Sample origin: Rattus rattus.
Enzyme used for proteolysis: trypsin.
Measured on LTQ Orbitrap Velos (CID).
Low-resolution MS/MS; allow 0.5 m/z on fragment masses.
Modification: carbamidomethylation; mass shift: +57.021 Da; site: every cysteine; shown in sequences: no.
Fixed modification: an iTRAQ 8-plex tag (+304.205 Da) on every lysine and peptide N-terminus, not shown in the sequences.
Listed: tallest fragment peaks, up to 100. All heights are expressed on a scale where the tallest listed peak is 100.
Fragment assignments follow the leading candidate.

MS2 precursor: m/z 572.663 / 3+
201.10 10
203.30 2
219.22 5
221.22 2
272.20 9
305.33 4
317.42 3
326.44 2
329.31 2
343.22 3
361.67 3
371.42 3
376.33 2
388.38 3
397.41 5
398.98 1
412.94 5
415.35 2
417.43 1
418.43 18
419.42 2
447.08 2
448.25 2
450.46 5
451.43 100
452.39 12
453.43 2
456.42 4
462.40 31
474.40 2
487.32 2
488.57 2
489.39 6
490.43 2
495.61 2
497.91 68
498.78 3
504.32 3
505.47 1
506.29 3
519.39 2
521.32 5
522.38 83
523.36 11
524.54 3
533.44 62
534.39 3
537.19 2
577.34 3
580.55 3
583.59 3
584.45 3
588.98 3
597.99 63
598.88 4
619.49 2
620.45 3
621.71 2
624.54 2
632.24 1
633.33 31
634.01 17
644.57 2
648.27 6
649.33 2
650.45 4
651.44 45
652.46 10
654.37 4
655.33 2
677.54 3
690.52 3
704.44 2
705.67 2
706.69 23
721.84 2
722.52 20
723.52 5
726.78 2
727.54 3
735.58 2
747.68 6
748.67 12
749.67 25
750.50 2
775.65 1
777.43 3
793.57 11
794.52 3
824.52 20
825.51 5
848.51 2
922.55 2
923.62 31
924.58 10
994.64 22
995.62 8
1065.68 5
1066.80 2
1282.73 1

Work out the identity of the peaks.
451.43 = y1 +K, 522.38 = y2 +A, 651.44 = y3 +E, 722.52 = y4 +A, 793.57 = y5 +A, 397.41 = y5(2+), 447.08 = y6(2+) +V, 418.43 = b1 +L, 620.45 = b3 +SD, 677.54 = b4 +G, 824.52 = b5 +F, 412.94 = b5(2+), 923.62 = b6 +V, 462.40 = b6(2+), 994.64 = b7 +A, 497.91 = b7(2+), 1065.68 = b8 +A, 533.44 = b8(2+), 597.99 = b9(2+) +E, 633.33 = b10(2+) +A, 419.42 = b1 isotope, 452.39 = y1 isotope, 523.36 = y2 isotope, 652.46 = y3 isotope, 723.52 = y4 isotope, 794.52 = y5 isotope, 825.51 = b5 isotope, 924.58 = b6 isotope, 995.62 = b7 isotope, 1066.80 = b8 isotope

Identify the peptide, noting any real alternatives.
LSDGFVAAEAK, 99%

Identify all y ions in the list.
y1, y2, y3, y4, y5 and y6.

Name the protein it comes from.
RPTOR independent companion of MTOR, complex 2 (Rictor, A0A8I5ZNG4, Rattus norvegicus), residues 364 to 374; the same sequence is also encoded elsewhere (other genes: 1).

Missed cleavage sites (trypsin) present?
There are none.